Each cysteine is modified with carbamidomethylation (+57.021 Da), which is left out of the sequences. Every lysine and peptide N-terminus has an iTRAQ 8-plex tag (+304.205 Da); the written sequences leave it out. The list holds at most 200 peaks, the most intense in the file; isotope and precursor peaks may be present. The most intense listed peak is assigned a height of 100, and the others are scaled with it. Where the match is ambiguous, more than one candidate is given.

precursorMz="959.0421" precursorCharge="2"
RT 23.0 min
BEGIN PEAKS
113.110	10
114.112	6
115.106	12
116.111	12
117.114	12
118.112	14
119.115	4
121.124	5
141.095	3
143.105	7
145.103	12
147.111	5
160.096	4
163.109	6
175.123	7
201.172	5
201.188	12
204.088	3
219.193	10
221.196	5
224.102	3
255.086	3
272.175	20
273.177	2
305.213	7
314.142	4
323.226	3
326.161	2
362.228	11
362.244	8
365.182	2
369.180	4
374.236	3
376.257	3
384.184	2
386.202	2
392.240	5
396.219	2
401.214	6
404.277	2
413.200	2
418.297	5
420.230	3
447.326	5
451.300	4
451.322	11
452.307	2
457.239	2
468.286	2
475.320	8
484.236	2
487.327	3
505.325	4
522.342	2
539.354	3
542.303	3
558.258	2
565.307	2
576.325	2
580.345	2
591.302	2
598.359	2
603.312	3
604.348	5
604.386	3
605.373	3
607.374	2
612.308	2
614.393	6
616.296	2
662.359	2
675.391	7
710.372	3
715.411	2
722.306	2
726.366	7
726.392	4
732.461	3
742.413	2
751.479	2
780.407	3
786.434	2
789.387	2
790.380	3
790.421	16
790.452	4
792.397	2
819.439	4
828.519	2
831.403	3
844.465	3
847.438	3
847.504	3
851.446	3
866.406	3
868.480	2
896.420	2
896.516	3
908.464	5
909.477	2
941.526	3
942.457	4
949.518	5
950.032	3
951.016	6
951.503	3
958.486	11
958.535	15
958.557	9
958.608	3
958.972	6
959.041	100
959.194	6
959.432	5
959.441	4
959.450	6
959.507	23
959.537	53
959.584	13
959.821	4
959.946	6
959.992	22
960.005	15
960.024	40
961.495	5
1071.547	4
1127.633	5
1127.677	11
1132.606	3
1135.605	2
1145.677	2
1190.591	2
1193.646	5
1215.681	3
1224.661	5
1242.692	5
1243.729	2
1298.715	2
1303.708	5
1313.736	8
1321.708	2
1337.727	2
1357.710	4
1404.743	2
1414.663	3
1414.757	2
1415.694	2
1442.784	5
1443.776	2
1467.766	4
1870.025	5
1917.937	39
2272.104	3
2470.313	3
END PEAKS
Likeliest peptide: GIEADGIETLYK
Confidence: 99%
Modified residues: only the fixed ones | Formula: C72[13C]14H141N19[15N]2O27 | Monoisotopic mass: 1916.0716 Da | Intensity explained: 30% | Cleavages seen: 9 of 11 | Protein match: Large ribosomal subunit protein uL18 C-terminal eukaryotes domain-containing protein (Ahy_B02g057460, A0A445ACF8) | Precursor neutral mass: 1916.070 Da
Peak annotations: y1 (451.322) | y2 (614.393) | y4 (828.519) | y7 (1127.677) | y8 (1242.692) | y9 (1313.736) | y10 (1442.784) | b1 (362.228) | b2 (475.320) | b4 (675.391) | b5 (790.421) | b6 (847.438) | b10 (1303.708) | y8-18 (1224.661) | b8-18 (1071.547) | a2 (447.326) | precursor-18^2 (950.032) | precursor^2 (959.041) | cleaved tag (305.213) | tag reporter (113.110) | tag reporter (114.112) | tag reporter (115.106) | tag reporter (116.111) | tag reporter (117.114) | tag reporter (118.112) | tag reporter (119.115) | y10 iso1 (1443.776)

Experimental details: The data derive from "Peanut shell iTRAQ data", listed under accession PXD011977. The biological source of the sample is Arachis hypogaea. Sample details: run type: fraction series; material: shell; extract: high-pH reversed-phase peptide fraction; itraq channels: mixed treatment conditions. Digested with trypsin. Acquisition was done on TripleTOF 5600.